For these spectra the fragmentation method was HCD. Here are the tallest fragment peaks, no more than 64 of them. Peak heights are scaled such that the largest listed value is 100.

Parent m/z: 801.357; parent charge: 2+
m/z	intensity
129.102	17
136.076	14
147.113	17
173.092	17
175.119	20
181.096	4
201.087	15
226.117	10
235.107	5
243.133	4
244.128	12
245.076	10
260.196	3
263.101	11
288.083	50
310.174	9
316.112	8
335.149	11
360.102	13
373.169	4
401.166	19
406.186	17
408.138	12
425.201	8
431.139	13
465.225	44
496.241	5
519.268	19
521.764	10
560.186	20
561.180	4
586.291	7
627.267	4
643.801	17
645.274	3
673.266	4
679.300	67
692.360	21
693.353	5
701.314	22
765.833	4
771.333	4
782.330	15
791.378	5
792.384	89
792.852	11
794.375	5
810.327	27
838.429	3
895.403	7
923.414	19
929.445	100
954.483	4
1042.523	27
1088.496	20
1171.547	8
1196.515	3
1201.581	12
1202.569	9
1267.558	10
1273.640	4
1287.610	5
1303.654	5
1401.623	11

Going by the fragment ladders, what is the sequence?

With m/z 801.357 and charge 2+, the precursor has a neutral mass of 1600.699 Da.

Starting from water plus a proton (19.018), the y series reads from the C-terminus:
y1 175.119: +156.101 = R
y2 335.149: +160.030 = C(+57.02)
y3 406.186: +71.037 = A
y4 519.268: +113.082 = L/I
y5 679.300: +160.032 = C(+57.02)
y6 792.384: +113.084 = L/I
y7 929.445: +137.061 = H
y8 1042.523: +113.078 = L/I
y ion 1401.623: +359.100 = a gap (residues unknown)
Intact peptide (MH+) less the final y ion: 200.08 = a mass that would fit A + E

We read the b series from the N-terminus, starting from a proton (1.007):
b2 201.087: +200.080 = a mass that would fit A + E
b3 316.112: +115.025 = D
b4 431.139: +115.027 = D
b5 560.186: +129.047 = E
b6 673.266: +113.080 = L/I
b7 810.327: +137.061 = H
b8 923.414: +113.087 = L/I
b10 1196.515: +273.101 = a mass that would fit C(+57.02) + L/I, or S + W
b11 1267.558: +71.043 = A
What is left from the last b ion to MH+ less water: 316.14 = a mass that would fit C(+57.02) + R

What the steps support is [200.080]DDELHLC[+57.0215]LAC[+57.0215]R; they leave the rest open. Read L as L or I.

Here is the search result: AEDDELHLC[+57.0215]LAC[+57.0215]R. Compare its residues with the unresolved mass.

The gap of 200.080 is AE, calculated 200.080.
The peptide's calculated mass is 1600.697 Da.

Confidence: 99%
Fragment assignments:
m/z 173.09: a2
m/z 175.12: y1
m/z 201.09: b2
m/z 243.13: int EL
m/z 245.08: int ED
m/z 316.11: b3
m/z 335.15: y2
m/z 360.10: int EDD
m/z 406.19: y3
m/z 431.14: b4
m/z 465.23: y7++
m/z 519.27: y4
m/z 521.76: y8++
m/z 560.19: b5
m/z 586.29: y9++
m/z 643.80: y10++
m/z 645.27: a6
m/z 673.27: b6
m/z 679.30: y5
m/z 701.31: y11++
m/z 765.83: y12++
m/z 782.33: a7
m/z 792.38: y6
m/z 810.33: b7
m/z 923.41: b8
m/z 929.45: y7
m/z 1042.52: y8
m/z 1196.52: b10
m/z 1267.56: b11
m/z 1401.62: y11